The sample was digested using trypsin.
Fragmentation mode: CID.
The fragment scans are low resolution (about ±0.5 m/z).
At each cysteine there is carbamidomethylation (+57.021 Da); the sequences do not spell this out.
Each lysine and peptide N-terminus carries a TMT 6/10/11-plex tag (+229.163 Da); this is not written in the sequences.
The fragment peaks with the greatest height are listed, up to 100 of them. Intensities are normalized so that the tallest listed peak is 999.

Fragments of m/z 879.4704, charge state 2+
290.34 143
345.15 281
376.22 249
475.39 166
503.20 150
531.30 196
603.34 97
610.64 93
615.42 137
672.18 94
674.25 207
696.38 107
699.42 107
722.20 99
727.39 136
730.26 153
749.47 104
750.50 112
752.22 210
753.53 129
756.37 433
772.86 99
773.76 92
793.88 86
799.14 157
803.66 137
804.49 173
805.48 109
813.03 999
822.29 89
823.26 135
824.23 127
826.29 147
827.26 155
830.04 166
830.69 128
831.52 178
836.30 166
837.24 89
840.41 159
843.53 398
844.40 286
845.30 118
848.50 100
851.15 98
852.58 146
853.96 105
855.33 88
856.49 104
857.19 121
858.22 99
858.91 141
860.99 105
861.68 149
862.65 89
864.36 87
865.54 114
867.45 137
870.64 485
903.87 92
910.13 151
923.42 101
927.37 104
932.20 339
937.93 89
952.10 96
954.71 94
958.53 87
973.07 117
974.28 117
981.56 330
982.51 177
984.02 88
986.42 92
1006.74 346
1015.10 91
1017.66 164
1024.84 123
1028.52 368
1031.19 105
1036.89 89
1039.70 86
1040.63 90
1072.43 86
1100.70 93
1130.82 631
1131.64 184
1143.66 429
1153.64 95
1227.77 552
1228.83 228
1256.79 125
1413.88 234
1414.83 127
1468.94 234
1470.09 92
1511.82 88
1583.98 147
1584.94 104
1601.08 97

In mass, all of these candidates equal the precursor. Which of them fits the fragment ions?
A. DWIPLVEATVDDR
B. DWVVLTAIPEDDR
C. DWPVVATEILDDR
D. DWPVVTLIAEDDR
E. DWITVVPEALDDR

Answer: D
Matching the b and y ions to the spectrum gives 10 for A, 7 for B, 13 for C, 16 for D and 9 for E.

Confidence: very high, 99%
Annotated peaks:
| m/z | ion |
|---|---|
| 290.34 | y2 +DR |
| 831.52 | y7 |
| 932.20 | y8 +T |
| 1130.82 | y10 +VV |
| 1227.77 | y11 +P |
| 1413.88 | y12 +W |
| 345.15 | b1 +D |
| 531.30 | b2 +W |
| 727.39 | b4 +PV |
| 1040.63 | b7 +VTL |
| 1153.64 | b8 +I |
| 1468.94 | b11 +AED |
| 1583.98 | b12 +D |
| 699.42 | a4 |
| 870.64 | prec-H2O 2+ |
| 1131.64 | y10 isotope |
| 1228.83 | y11 isotope |
| 1414.83 | y12 isotope |
| 1470.09 | b11 isotope |
| 1584.94 | b12 isotope |